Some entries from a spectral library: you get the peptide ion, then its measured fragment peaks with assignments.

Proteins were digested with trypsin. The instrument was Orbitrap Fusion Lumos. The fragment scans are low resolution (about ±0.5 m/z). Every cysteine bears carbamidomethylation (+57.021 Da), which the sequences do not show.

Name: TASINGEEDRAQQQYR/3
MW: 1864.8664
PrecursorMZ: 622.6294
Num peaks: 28
173.09 7 b2
242.15 2 b3-H2O
260.17 3 b3
327.24 1
355.23 1
475.45 5 y7^2+
532.96 3 y8^2+
559.60 2
597.48 4 y9^2+
611.18 1
614.17 1
617.02 6 parent-H2O^3+
662.04 3 y10^2+
690.59 22 y11^2+
730.18 1
739.03 9
747.58 67 y12^2+
753.06 3
793.56 1
795.61 2
804.13 24 y13^2+
809.23 1
838.74 9 y14-H2O^2+ or y14-NH3^2+
839.58 3
847.66 100 y14^2+
868.66 1
883.16 10 y15^2+
888.21 2
Confidence: 99%